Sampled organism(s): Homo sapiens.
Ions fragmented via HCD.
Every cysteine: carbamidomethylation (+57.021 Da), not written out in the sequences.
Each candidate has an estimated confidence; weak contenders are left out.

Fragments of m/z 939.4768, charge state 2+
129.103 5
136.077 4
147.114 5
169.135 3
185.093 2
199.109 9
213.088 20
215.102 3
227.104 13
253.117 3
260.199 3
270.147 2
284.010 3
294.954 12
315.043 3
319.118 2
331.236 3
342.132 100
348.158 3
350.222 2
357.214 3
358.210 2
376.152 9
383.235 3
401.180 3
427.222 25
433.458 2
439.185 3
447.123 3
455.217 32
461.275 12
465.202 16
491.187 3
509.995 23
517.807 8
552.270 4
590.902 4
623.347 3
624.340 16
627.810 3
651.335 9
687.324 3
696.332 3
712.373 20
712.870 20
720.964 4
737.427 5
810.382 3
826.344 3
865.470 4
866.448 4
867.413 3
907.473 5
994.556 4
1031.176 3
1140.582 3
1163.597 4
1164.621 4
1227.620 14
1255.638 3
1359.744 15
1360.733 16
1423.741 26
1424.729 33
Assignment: PEDLPVSM[Oxidation]QQIYSNLK, 99%
Modifications: oxidation on M8 | Molecular formula: C82H132N20O28S | Theoretical neutral mass: 1876.9241 Da | Share of listed intensity explained: 60% | Source protein: Interleukin-20 receptor subunit alpha (IL20RA, Q9UHF4) | Protein's organism: Homo sapiens
Fragment ions:
342.13 → b(3)
455.22 → b(4)
1423.74 → y(12)
427.22 → a(4)
712.87 → y(12)(2+) 13C
712.37 → y(12)(2+)
624.34 → y(5)
1359.74 → y(12)-CH4SO
1227.62 → y(10)
227.10 → b(2)
461.28 → y(4)
199.11 → a(2)
651.34 → b(6)
737.43 → y(6)
129.10 → y(1)-H2O
147.11 → y(1)
907.47 → p-CH4SO(2+)
136.08 → imm(Y)
552.27 → b(5)
1140.58 → y(9)
260.20 → y(2)
357.21 → y(3)-NH3
623.35 → a(6)